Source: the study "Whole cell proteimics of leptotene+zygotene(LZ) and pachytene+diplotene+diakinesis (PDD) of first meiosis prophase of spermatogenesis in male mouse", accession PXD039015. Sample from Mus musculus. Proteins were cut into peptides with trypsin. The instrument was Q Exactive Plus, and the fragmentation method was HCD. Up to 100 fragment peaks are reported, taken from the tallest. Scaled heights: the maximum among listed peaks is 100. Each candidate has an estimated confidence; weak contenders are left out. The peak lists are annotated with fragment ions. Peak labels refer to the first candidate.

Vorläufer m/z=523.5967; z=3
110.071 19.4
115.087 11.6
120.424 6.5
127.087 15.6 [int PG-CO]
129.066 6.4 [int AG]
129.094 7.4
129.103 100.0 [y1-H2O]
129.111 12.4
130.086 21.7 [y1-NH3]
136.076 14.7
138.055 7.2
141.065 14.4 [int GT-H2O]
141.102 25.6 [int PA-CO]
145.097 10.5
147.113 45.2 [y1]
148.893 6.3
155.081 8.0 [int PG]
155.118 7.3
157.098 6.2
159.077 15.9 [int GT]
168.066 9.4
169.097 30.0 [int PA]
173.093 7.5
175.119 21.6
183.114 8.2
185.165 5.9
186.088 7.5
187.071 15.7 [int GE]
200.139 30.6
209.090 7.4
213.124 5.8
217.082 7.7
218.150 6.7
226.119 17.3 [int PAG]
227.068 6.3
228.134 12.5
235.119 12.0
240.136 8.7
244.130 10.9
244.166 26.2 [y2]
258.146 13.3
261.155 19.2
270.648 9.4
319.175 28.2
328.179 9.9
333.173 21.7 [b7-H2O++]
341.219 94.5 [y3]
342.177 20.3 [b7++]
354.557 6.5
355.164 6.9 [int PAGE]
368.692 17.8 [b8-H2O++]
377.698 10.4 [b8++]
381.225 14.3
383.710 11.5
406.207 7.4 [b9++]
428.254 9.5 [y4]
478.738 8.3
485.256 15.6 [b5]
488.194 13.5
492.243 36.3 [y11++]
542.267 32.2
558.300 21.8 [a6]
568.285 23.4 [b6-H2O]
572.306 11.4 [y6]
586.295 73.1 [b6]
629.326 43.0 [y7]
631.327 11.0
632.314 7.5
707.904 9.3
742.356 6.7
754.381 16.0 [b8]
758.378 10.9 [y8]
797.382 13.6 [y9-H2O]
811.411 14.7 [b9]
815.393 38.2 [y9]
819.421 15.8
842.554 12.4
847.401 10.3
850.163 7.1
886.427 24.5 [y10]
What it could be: {"SRSPGTPAGEGSGSPPK": 0.99}
Chemical formula: C64H105N21O25
Monoisotopic mass: 1567.7590 Da
Precursor error: +5.9 ppm
Bond coverage: 11 of 16
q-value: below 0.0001